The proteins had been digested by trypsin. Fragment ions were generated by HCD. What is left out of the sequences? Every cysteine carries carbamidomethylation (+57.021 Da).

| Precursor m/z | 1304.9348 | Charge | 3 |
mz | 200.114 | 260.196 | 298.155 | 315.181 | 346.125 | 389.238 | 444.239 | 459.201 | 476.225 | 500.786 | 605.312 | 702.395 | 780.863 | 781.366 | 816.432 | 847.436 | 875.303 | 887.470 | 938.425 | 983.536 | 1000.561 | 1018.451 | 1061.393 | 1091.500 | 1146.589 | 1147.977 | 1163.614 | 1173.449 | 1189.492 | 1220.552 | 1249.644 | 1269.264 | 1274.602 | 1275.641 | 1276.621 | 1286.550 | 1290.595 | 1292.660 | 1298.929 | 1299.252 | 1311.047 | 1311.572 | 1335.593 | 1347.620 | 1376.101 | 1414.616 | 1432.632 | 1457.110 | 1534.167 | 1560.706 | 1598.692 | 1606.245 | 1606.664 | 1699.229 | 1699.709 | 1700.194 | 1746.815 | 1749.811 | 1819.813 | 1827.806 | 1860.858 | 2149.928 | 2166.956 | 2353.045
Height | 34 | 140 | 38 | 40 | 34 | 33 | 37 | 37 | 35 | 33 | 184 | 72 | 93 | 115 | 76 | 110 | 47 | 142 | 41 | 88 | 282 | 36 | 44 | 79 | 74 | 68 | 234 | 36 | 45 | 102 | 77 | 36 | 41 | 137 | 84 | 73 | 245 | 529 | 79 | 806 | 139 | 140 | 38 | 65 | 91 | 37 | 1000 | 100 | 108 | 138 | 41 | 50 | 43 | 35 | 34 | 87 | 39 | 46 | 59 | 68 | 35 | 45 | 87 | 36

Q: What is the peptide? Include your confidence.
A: (+43.01)-RFEIINAIYEPTEEECEWKPDEEDEISEELK
Confidence in the match: 0.99
Lower-ranked matches: none in contention

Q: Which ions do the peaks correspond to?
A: 260.196 is y2, 389.238 is y3, 605.312 is y5, 847.436 is y7, 1091.500 is y9, 1220.552 is y10, 1335.593 is y11, 1432.632 is y12, 1560.706 is y13, 780.863 is y13^2, 1746.815 is y14, 938.425 is y15^2, 1018.451 is y16^2, 1311.047 is y21^2, 1457.110 is y23^2, 200.114 is b1, 476.225 is b3, 702.395 is b5, 816.432 is b6, 887.470 is b7, 444.239 is b7^2, 1000.561 is b8, 500.786 is b8^2, 1163.614 is b9, 1292.660 is b10, 2166.956 is b17, 2353.045 is b18, 1414.616 is y12-18, 459.201 is b3-17, 983.536 is b8-17, 1146.589 is b9-17, 1275.641 is b10-17, 1860.858 is b15-17, 2149.928 is b17-17, 1298.929 is precursor-18^3, 1299.252 is precursor-17^3, 315.181 is WK internal, 346.125 is SEE internal, 781.366 is y13^2 isotope